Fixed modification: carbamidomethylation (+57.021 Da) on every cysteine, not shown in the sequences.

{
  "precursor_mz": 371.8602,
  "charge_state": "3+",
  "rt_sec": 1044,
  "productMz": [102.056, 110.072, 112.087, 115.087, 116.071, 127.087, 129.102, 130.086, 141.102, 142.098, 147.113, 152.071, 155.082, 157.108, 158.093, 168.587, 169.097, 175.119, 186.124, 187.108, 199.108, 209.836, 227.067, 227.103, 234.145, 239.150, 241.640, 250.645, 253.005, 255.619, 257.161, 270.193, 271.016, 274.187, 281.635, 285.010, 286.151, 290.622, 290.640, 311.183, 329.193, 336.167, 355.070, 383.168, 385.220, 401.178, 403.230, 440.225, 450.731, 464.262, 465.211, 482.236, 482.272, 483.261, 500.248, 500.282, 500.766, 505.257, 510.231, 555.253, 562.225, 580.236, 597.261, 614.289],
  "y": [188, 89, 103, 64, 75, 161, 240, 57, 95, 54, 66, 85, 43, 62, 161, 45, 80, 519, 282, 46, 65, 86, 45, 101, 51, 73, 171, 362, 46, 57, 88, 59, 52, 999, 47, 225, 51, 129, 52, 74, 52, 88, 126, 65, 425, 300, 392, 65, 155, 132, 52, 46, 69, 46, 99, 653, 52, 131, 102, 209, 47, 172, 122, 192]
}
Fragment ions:
102.06 E immonium
112.09 R-NH3 immonium
157.11 y1-H2O
158.09 y1-NH3
175.12 y1
186.12 a2
199.11 int(PE-CO)
227.10 int(PE)
241.64 y4-H2O^2
250.65 y4^2
257.16 y2-NH3
274.19 y2
286.15 int(RE)
383.17 int(RED-H2O)
385.22 y3-H2O
401.18 int(RED)
403.23 y3
450.73 y7^2
482.24 b4-NH3
482.27 y4-H2O
483.26 y4-NH3
500.25 int(VRED)
500.28 y4
597.26 b5-NH3
614.29 b5
Match: NVREDPEVR 99%
Modifications: none | Molecular formula: C45H76N16O17 | Share of listed intensity explained: 63% | Bonds covered: 5 of 8 | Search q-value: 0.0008 | Residues whose order the peaks leave open: N1-V2, R3-D5

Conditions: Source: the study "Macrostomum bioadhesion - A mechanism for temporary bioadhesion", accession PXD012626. Derived from Macrostomum lignano. Footprint, tail tissue or PNA pull-down proteins reduced (DTT), alkylated (iodoacetamide), digested with trypsin, chymotrypsin, V8, LysC or LysN, ZipTip C18 cleanup; nano-HPLC C18 column coupled to Q Exactive. The sample: strain: DV1. Protease: trypsin. For these measurements the instrument was Q Exactive and fragmentation was done by HCD.